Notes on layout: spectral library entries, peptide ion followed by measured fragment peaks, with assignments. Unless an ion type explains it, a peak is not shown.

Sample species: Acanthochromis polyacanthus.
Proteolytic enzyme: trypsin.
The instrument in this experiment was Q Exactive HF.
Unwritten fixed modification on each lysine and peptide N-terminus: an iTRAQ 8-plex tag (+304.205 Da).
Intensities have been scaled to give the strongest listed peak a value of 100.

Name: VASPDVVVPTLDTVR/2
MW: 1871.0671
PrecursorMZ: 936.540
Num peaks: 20
158.092 4 y1-NH3
175.119 68 y1
305.210 20 intact tag
375.233 37 y3
376.286 14 a1
404.279 100 b1
475.315 35 b2
544.342 15 b3-H2O
562.347 23 b3
774.425 17 b5
801.443 17 y7
900.499 6 y8
972.557 5 b7
999.591 8 y9
1071.624 14 b8
1098.644 22 y10
1310.740 38 y12
1397.762 18 y13
1398.756 18 y13 13C
1468.808 36 y14
ID confidence: 99%

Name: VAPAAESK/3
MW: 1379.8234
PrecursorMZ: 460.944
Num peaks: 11
102.055 26 imm. E
305.209 44 intact tag
404.277 62 b1
451.313 54 y1
475.313 100 b2
538.345 53 y2
643.402 37 b4
649.377 6 y3-H2O
667.388 15 y3
714.436 12 b5
738.423 12 y4
ID confidence: 90%

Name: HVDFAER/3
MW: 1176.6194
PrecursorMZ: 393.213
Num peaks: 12
110.072 100 imm. H
112.087 5 imm. R-NH3
158.093 7 y1-NH3
175.119 26 y1
221.637 4 b1++
287.135 3 y2-NH3
375.198 3 y3
414.273 4 a1
442.269 9 b1
522.267 11 y4
637.293 10 y5
736.360 5 y6
ID confidence: 99%

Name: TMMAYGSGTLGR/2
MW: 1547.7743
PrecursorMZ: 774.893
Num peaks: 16
112.087 12 imm. R-NH3
136.076 12 imm. Y
158.093 19 y1-NH3
175.119 100 y1
232.140 10 y2
305.210 33 intact tag
406.258 34 b1
486.268 17 y5-NH3
537.300 17 b2
647.342 18 y7
668.336 15 b3
739.379 15 b4
810.413 22 y8
881.448 25 y9
1012.487 23 y10
1143.528 32 y11
ID confidence: 99%

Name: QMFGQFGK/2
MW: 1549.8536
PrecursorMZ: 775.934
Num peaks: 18
305.210 48 intact tag
405.274 18 a1
433.269 100 b1
451.317 48 y1
508.339 26 y2
536.313 12 a2
564.312 37 b2
655.409 15 y3
683.375 9 a3
711.381 19 b3
768.398 10 b4
840.487 18 y5
868.461 8 a5
896.459 26 b5
987.542 12 y6
1043.513 13 b6
1100.548 9 b7
1118.586 24 y7
ID confidence: 99%